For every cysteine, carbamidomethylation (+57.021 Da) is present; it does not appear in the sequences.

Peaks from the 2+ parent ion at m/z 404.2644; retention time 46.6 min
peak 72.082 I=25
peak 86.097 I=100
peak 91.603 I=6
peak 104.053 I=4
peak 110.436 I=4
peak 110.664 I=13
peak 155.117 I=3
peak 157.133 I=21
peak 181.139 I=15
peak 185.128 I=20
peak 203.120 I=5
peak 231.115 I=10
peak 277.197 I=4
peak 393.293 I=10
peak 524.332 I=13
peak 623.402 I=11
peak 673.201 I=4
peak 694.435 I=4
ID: LAVMVLR[Label:13C(6)]
Estimated probability: 99%
Close rivals: none found
PTMs: a heavy SILAC label on R7
Chemical formula: C30[13C]6H68N10O8S
Monoisotopic mass: 806.5144 Da
Precursor error: -0.1 ppm
Intensity explained: 89%
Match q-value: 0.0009
Species: Escherichia coli
Measured neutral mass: 806.514 Da
Order not fixed by the main ion series: V5-L6
Fragment annotation: immonium V 72.082; immonium L/I 86.097; immonium M 104.053; a2 157.133; y1 181.139; b2 185.128; int(VM-CO) 203.120; int(VM) 231.115; y2-NH3 277.197; y3 393.293; y4 524.332; y5 623.402; y6 694.435

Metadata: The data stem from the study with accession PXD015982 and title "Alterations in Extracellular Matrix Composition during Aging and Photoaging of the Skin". Source organism: Homo sapiens. Sample details: material: skin, hip. The digesting enzyme was trypsin. The peptides were measured on LTQ Orbitrap Velos.